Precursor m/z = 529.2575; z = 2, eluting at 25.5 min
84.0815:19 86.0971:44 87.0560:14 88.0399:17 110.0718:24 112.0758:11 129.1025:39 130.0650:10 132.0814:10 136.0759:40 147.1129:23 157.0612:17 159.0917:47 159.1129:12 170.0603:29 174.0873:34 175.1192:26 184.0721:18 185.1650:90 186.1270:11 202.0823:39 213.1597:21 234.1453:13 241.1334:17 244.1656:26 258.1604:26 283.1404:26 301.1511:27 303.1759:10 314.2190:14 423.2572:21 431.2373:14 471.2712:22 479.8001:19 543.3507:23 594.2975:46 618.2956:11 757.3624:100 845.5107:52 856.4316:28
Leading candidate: NSVYYQQR, high, 99%
Modified residues: none
Intensity explained: 39%
Backbone bonds with an ion: 6 of 7
Order not fixed by the main ion series: N1-S2
Ions assigned: {"y5": 757.3624, "y4": 594.2975, "Imm-Y": 136.0759, "b2": 202.0823, "a2": 174.0873, "y6": 856.4316, "b3": 301.1511, "y1": 175.1192, "b3-H2O": 283.1404, "b2-H2O": 184.0721, "y3": 431.2373, "a1": 87.0560, "y2": 303.1759}

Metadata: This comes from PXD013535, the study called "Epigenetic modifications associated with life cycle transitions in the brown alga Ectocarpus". The sample is from Ectocarpus siliculosus. The sample: strain: Ec32; material: histones from isolated nuclei; extract: acid-extracted histones, SDS-PAGE gel band, protease digest. Digestion was done with trypsin. Fragment spectra were generated by HCD and measured on Q Exactive HF-X.